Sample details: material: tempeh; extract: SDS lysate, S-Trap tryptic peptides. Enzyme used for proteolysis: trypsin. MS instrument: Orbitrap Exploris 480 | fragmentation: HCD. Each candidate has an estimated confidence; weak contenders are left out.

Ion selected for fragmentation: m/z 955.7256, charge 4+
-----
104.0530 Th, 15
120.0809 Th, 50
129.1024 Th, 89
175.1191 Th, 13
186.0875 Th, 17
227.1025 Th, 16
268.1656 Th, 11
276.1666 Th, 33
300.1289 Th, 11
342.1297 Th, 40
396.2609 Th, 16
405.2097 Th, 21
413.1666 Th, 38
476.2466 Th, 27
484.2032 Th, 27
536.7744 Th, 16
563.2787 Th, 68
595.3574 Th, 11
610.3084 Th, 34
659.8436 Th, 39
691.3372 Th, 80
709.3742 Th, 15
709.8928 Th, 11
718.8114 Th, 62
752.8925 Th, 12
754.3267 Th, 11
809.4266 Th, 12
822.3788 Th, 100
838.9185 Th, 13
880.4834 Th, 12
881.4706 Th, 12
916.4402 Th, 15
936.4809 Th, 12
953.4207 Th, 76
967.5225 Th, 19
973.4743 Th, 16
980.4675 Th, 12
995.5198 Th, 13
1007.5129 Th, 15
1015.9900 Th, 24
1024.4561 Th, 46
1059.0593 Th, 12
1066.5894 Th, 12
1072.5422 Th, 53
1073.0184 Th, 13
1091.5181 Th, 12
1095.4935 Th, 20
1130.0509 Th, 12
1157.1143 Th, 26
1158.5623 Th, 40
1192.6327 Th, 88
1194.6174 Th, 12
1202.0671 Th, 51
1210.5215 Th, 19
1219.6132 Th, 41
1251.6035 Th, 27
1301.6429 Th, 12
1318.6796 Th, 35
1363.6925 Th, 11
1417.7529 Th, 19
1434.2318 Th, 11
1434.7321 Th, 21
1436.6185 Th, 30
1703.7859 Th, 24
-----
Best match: GQNPIKYGDVFVVSGDLAQKPVAPEDAAMMQSAETR
Conf.: firm, 99%
Modifications: none; Share of listed intensity explained: 85%; Bonds covered: 27 of 35; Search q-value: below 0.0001; Neutral mass: 3818.873 Da; Residues whose order the peaks leave open: G1-Q2, P4-D9, P21-V22, P24-E25
Fragment annotation: 175.1191 [y1], 276.1666 [y2], 405.2097 [y3], 476.2466 [y4], 563.2787 [y5], 691.3372 [y6], 822.3788 [y7], 953.4207 [y8], 1024.4561 [y9], 1095.4935 [y10], 1210.5215 [y11], 1436.6185 [y13], 718.8114 [y13^2+], 754.3267 [y14^2+], 1703.7859 [y16], 916.4402 [y17^2+], 980.4675 [y18^2+], 1015.9900 [y19^2+], 1130.0509 [y21^2+], 1158.5623 [y22^2+], 1202.0671 [y23^2+], 1251.6035 [y24^2+], 186.0875 [b2], 300.1289 [b3], 973.4743 [b9], 1072.5422 [b10], 536.7744 [b10^2+], 1219.6132 [b11], 610.3084 [b11^2+], 1318.6796 [b12], 659.8436 [b12^2+], 1417.7529 [b13], 709.3742 [b13^2+], 752.8925 [b14^2+], 838.9185 [b16^2+], 1059.0593 [b20^2+], 1157.1143 [b22^2+], 1192.6327 [b23^2+], 1434.2318 [b28^2+], 1301.6429 [b12-17], 227.1025 [int PE], 268.1656 [int PVA], 342.1297 [int PED], 396.2609 [int KPVA], 413.1666 [int APED], 484.2032 [int PEDAA], 104.0530 [imm M], 120.0809 [imm F], 1434.7321 [b28^2+ isotope]